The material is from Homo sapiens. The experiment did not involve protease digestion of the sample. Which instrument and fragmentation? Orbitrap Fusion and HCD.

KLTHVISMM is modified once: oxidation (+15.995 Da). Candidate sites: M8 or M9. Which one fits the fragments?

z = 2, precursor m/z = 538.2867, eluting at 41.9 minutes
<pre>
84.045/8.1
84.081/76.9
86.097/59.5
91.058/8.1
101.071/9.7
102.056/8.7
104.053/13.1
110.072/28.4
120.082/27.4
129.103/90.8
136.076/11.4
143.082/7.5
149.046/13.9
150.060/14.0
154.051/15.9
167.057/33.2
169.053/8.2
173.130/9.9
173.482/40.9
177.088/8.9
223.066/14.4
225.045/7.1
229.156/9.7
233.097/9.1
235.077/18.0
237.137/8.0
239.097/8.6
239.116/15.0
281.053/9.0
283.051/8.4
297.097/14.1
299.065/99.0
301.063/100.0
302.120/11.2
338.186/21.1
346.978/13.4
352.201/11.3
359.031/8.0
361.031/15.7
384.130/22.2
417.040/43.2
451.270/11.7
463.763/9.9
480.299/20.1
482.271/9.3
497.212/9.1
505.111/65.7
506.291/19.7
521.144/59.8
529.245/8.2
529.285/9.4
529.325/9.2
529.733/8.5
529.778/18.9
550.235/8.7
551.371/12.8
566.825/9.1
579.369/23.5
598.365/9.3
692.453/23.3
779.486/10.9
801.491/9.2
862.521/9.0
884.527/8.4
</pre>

The ions y1 at 150.060 and b8²⁺ at 463.763 fit M8 and not M9. M8 bears the modification, and the peptide is KLTHVISM[+15.9949]M.

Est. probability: 0.98
Identified fragments: 84.081: immonium K-NH3; 86.097: immonium L/I; 104.053: immonium M; 110.072: immonium H; 150.060: y1; 233.097: y2-CH4SO; 297.097: y2; 338.186: internal THV; 352.201: internal LTH; 384.130: y3; 451.270: internal LTHV; 463.763: b8²⁺; 480.299: b4; 497.212: y4; 506.291: precursor-CH4SO²⁺; 529.285: precursor-H2O²⁺; 529.778: precursor-NH3²⁺; 551.371: a5; 579.369: b5; 692.453: b6; 779.486: b7; 862.521: b8-CH4SO